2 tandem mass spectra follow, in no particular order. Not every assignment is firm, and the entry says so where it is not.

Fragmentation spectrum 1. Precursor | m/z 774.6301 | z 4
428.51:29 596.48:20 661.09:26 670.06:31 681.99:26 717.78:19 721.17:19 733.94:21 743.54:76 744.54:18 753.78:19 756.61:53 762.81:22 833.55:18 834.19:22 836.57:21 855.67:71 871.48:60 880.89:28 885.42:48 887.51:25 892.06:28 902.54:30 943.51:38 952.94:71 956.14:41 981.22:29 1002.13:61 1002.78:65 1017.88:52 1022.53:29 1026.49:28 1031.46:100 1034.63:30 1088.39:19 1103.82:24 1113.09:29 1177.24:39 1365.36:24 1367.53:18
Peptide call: GK(+8.01)ENAFFDPNTEMGLTETAYQFTAGVLK(+8.01)
Probability: 60%
Peak identities:
428.51 29 ?
596.48 20 y6
661.09 26 ?
670.06 31 ?
681.99 26 ?
717.78 19 ?
721.17 19 ?
733.94 21 ?
743.54 76 y7
744.54 18 y7 isotope
753.78 19 ?
756.61 53 ?
762.81 22 ?
833.55 18 ?
834.19 22 ?
836.57 21 ?
855.67 71 ?
871.48 60 y8
880.89 28 b16 2+
885.42 48 ?
887.51 25 ?
892.06 28 ?
902.54 30 ?
943.51 38 ?
952.94 71 ?
956.14 41 ?
981.22 29 ?
1002.13 61 ?
1002.78 65 ?
1017.88 52 ?
1022.53 29 b19-H2O 2+
1026.49 28 ?
1031.46 100 b19 2+
1034.63 30 y9
1088.39 19 ?
1103.82 24 ?
1113.09 29 b20 2+
1177.24 39 b21 2+
1365.36 24 b25 2+
1367.53 18 ?

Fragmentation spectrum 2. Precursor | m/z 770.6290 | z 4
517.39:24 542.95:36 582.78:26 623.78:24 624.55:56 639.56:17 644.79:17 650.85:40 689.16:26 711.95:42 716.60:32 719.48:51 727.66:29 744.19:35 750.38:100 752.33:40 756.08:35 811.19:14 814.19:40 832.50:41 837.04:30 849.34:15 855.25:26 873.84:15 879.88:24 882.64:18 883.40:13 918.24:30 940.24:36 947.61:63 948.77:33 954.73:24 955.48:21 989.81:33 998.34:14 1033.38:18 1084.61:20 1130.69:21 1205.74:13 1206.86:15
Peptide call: SLQDKLENSN(+0.98)GEHTAVATVHDISDTIQR
Probability: 70%
Not ruled out: SLQDKLEN(+0.98)SNGEHTAVATVHDISDTIQR, 5%; SLQ(+0.98)DKLENSNGEHTAVATVHDISDTIQR, 5%
The doubt is over which residue is modified.
Peak identities, taking the likeliest candidate:
517.39 24 y4
542.95 36 ?
582.78 26 ?
623.78 24 ?
624.55 56 ?
639.56 17 ?
644.79 17 ?
650.85 40 y18 3+
689.16 26 y19 3+
711.95 42 b20 3+
716.60 32 ?
719.48 51 y6
727.66 29 b13 2+
744.19 35 ?
750.38 100 ?
752.33 40 ?
756.08 35 y21 3+
811.19 14 ?
814.19 40 y15 2+
832.50 41 y7
837.04 30 y23 3+
849.34 15 ?
855.25 26 b24 3+
873.84 15 ?
879.88 24 y24 3+
882.64 18 y16 2+
883.40 13 ?
918.24 30 y25 3+
940.24 36 ?
947.61 63 y8
948.77 33 y8 isotope
954.73 24 ?
955.48 21 ?
989.81 33 ?
998.34 14 y27 3+ or b19 2+
1033.38 18 y19 2+
1084.61 20 y9
1130.69 21 b10
1205.74 13 ?
1206.86 15 ?

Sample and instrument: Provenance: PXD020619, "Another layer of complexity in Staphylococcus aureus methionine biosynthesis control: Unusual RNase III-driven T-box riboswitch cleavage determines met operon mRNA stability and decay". Species sampled: Staphylococcus aureus subsp. aureus str. Newman. Conditions of this sample: strain: Newman; material: cells; medium: chemically defined medium without methionine; treatment: methionine addition after methionine deprivation; dose: 10 mM methionine. Enzymatic digestion was performed using trypsin. Fragment tolerance: 0.5 m/z.